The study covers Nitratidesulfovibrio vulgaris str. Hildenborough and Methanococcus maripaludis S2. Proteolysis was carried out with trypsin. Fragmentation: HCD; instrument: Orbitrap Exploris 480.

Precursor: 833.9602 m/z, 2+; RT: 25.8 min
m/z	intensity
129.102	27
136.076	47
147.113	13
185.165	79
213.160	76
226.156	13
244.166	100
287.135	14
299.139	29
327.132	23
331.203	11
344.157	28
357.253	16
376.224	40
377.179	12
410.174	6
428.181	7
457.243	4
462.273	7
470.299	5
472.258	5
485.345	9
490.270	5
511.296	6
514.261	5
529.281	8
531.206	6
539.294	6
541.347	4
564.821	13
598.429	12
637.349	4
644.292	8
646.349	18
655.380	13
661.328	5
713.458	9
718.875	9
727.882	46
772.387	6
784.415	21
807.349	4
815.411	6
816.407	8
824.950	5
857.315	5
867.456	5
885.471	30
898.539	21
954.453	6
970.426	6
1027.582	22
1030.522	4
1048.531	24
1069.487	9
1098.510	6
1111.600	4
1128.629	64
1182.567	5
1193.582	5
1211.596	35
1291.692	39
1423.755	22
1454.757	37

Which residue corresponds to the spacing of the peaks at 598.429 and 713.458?
Gap 115.029: aspartate (D), residue mass 115.027.

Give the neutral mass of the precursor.
Neutral mass: 1665.906 Da; formula: (m/z − 1.00728) × 2.

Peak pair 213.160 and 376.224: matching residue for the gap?
A residue mass of 163.063, that of tyrosine (Y), matches the observed gap of 163.064.

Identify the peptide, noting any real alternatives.
VIYYTENADLKIPK
Probability correct: 99%
Other candidates: none found

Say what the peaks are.
y1-H2O (129.102), Y immonium (136.076), y1 (147.113), a2 (185.165), b2 (213.160), y2-H2O (226.156), y2 (244.166), int YY-CO (299.139), int YY (327.132), y3 (357.253), b3 (376.224), int YYT-H2O (410.174), int YYT (428.181), int DLKI (470.299), y4 (485.345), y10(2+) (564.821), y5 (598.429), y11-H2O(2+) (637.349), y11(2+) (646.349), y6 (713.458), y12-H2O(2+) (718.875), y12(2+) (727.882), precursor-H2O(2+) (824.950), y8 (898.539), b8 (954.453), y9 (1027.582), b9 (1069.487), y10-NH3 (1111.600), y10 (1128.629), b10 (1182.567), y11 (1291.692), b12 (1423.755), y12 (1454.757)

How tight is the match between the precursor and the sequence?
Calc. m/z 833.9562, error +4.8 ppm.

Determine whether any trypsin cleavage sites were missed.
Number missed: 1, directly after K11.

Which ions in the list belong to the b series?
b2, b3, b8, b9, b10 and b12.